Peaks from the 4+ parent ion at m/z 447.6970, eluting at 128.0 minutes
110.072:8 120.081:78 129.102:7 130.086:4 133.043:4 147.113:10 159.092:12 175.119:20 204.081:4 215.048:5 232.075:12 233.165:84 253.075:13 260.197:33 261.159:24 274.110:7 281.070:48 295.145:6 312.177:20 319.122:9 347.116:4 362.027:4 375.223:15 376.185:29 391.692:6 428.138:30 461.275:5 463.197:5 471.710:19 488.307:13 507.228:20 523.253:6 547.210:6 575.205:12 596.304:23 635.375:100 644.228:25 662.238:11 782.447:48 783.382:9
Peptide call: C[Pyro-carbamidomethyl]HFFSLAC[Carbamidomethyl]WFHHR
Conf.: 75%
Fragment matches:
immonium H	110.072
immonium F	120.081
immonium C(cam)	133.043
immonium W	159.092
y1	175.119
internal-AC[Carbamidomethyl]-CO	204.081
internal-AC[Carbamidomethyl]	232.075
a2	253.075
b2	281.070
internal-FF	295.145
y2	312.177
internal-C[Carbamidomethyl]W-CO	319.122
internal-C[Carbamidomethyl]W	347.116
y8+++	376.185
y5++	391.692
b3	428.138
y6-NH3++	463.197
y6++	471.710
y7++	507.228
a4	547.210
b4	575.205
y4	596.304
b5-H2O	644.228
b5	662.238

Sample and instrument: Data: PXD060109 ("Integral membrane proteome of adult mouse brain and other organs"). Sample organism: Mus musculus. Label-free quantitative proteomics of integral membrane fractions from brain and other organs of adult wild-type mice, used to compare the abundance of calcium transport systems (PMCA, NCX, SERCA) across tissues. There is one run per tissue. Sample details: genotype: wild type; material: lung; extract: integral membrane fraction (carbonate-extracted); time: adult. Protease used: trypsin.